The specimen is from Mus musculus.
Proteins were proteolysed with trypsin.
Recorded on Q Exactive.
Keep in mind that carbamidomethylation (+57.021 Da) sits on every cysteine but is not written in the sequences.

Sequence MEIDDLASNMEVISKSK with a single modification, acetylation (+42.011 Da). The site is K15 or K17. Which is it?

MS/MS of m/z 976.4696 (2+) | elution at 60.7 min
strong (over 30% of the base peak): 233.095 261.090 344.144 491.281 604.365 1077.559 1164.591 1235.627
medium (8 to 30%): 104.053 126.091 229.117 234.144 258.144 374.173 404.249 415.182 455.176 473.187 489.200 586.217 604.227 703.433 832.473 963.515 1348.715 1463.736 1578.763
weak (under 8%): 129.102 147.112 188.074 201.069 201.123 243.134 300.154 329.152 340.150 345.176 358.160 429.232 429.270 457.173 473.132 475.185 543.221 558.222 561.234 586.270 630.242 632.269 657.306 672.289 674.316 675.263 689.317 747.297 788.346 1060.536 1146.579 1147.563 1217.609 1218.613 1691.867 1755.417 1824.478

With the modification at K15, the peptide reads MEIDDLASNMEVISK[Acetyl]SK. K15 accounts for y1 at 147.112 and y2 at 234.144, which K17 cannot do.

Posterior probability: 99%
Interpreted peaks: 104.053 imm M, 126.091 imm K(ac)-NH3, 129.102 y1-H2O, 147.112 y1, 201.123 int. IS, 229.117 int. ID, 233.095 a2, 234.144 y2, 243.134 int. EI, 258.144 int. SK[Acetyl], 261.090 b2, 300.154 int. DLA, 340.150 int. EID-H2O, 344.144 int. IDD, 345.176 int. SK[Acetyl]S, 358.160 int. EID, 374.173 b3, 404.249 y3, 415.182 int. DDLA, 429.232 int. EVIS, 473.187 int. EIDD, 489.200 b4, 491.281 y4, 586.217 b5-H2O, 604.227 b5, 604.365 y5, 703.433 y6, 788.346 b7, 832.473 y7, 963.515 y8, 1060.536 y9-NH3, 1077.559 y9, 1146.579 y10-H2O, 1147.563 y10-NH3, 1164.591 y10, 1217.609 y11-H2O, 1218.613 y11-H2O isotope, 1235.627 y11, 1348.715 y12, 1463.736 y13, 1578.763 y14